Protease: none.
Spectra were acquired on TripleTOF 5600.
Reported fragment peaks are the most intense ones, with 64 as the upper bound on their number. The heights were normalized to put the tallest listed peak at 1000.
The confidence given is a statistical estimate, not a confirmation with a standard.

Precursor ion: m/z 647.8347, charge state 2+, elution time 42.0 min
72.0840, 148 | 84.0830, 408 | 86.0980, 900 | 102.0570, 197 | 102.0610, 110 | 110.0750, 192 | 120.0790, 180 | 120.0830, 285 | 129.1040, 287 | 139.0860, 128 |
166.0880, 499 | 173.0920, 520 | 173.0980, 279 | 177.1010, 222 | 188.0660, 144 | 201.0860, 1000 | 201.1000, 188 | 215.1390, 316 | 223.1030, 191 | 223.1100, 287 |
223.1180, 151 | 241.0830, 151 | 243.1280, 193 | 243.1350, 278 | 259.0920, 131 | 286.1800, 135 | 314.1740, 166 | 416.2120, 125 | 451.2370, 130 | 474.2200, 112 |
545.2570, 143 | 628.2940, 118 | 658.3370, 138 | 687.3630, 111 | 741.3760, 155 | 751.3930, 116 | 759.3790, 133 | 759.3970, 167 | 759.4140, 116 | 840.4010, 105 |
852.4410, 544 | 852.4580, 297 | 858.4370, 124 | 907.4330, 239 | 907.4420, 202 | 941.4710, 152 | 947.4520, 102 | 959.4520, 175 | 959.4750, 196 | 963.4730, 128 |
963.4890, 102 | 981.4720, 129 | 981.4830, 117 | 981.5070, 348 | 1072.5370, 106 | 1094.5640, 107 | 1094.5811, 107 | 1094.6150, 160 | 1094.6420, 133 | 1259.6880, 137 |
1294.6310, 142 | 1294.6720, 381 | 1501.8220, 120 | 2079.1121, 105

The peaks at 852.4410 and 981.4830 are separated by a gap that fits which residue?
Gap 129.0420: glutamate (E), residue mass 129.0426.

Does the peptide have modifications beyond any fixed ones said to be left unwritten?
Nope.

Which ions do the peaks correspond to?
166.0880 = y1, 223.1100 = y2, 751.3930 = y7, 852.4410 = y8, 981.4830 = y9, 1094.5811 = y10, 201.0860 = b2, 314.1740 = b3, 858.4370 = b8, 959.4750 = b9, 1072.5370 = b10, 963.4730 = y9-H2O, 840.4010 = b8-H2O, 941.4710 = b9-H2O, 173.0920 = a2, 286.1800 = a3, 474.2200 = int(ETDK), 86.0980 = imm(L/I), 102.0570 = imm(E), 120.0790 = imm(F)

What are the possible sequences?
AEIETDKATIGF
Match confidence: high

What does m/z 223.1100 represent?
The signal at m/z 223.1100 is annotated y2: the last 2 residues (GF), charge 1+.